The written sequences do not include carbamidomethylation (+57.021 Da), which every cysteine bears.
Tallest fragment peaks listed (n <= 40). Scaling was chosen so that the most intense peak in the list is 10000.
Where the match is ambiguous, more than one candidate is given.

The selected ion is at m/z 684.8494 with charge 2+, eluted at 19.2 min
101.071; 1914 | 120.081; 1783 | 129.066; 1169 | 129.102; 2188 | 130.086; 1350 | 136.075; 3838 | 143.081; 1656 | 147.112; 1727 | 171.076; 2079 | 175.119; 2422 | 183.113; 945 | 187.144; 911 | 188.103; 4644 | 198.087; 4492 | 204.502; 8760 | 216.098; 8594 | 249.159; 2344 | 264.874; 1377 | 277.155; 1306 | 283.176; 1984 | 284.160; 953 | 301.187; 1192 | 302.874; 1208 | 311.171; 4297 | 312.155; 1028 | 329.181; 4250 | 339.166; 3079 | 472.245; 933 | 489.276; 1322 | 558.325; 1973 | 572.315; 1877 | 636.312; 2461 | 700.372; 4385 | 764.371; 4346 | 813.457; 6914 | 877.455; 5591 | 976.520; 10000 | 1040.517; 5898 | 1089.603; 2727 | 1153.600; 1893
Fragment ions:
mz,ion
976.520,y8-CH4SO
216.098,b2
813.457,y7-CH4SO
1040.517,y8
877.455,y7
188.103,a2
198.087,b2-H2O
700.372,y6-CH4SO
764.371,y6
311.171,b3-H2O
329.181,b3
136.075,Imm-Y
1089.603,y9-CH4SO
636.312,y5
129.102,y1-H2O
101.071,Imm-Q
1153.600,y9
147.112,y1
130.086,y1-NH3
489.276,y4
277.155,int(LY)
301.187,a3
312.155,b3-NH3
472.245,y4-NH3
Proposed peptide: NTLYLQM(ox)NS(fo)LK, probability 0.85
Bonds covered: 7 of 10
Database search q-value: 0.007

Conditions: The sample derives from Mus musculus. Conditions of this sample: treatment: IgG control pull-down. The enzyme used for digestion was trypsin. Instrument used: Q Exactive. Fragmentation used: HCD.